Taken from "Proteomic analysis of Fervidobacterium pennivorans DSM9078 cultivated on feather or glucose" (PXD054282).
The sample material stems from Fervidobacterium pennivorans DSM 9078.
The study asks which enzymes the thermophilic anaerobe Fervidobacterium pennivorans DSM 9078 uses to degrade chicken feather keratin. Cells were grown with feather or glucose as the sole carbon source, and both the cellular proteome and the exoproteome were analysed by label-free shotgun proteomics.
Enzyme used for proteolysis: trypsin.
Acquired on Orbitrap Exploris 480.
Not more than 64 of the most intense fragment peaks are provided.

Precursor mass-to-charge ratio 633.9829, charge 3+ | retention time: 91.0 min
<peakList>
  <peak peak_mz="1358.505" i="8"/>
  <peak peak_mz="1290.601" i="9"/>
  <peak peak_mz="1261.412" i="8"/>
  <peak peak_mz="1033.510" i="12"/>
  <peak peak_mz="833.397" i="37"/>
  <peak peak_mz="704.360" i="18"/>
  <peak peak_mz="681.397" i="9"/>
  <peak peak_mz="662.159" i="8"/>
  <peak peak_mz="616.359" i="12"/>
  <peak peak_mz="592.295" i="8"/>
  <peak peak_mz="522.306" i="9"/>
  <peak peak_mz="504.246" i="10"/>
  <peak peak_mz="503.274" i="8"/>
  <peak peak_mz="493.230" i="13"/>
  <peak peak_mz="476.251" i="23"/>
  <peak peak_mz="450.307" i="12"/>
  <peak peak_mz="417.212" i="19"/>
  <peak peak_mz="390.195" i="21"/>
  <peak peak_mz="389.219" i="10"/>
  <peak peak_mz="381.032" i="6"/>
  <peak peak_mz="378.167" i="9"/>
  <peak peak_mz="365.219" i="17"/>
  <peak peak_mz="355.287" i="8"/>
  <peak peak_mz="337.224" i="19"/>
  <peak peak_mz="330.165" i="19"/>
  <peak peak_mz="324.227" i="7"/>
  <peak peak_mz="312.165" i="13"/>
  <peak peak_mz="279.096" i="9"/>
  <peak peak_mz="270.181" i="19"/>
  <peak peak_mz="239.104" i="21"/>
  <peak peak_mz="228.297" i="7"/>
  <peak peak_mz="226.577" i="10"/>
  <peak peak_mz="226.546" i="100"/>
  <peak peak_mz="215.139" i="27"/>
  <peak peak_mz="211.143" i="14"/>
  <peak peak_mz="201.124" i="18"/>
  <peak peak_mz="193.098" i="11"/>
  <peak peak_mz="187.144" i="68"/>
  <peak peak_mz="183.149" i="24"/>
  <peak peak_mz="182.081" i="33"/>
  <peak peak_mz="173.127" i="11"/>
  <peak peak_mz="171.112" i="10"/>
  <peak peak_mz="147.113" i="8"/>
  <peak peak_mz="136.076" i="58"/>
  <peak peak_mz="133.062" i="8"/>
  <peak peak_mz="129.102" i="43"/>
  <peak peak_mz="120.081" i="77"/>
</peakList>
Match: TLDYVFQTVESNINEK
Confidence in the match: confident, 99%
Not ruled out: none
Monoisotopic mass: 1898.9262 Da
Mass error: +0.4 ppm
Backbone bonds with an ion: 10 of 15
Observed mass: 1898.927 Da
Order not fixed by the main ion series: T1-L2, F6-Q7, T8-V9, S11-N12, N14-E15
Fragment matches: [(120.081, "immonium F"), (187.144, "a2"), (136.076, "immonium Y"), (129.102, "y1-H2O"), (833.397, "y7"), (215.139, "b2"), (476.251, "int. VFQT"), (390.195, "y3"), (417.212, "y7²⁺"), (330.165, "b3"), (704.360, "y6"), (201.124, "int. TV"), (493.230, "b4"), (1033.510, "y9"), (173.127, "int. TV-CO"), (279.096, "int. DY"), (378.167, "int. DYV"), (592.295, "b5"), (147.113, "y1"), (503.274, "y4")]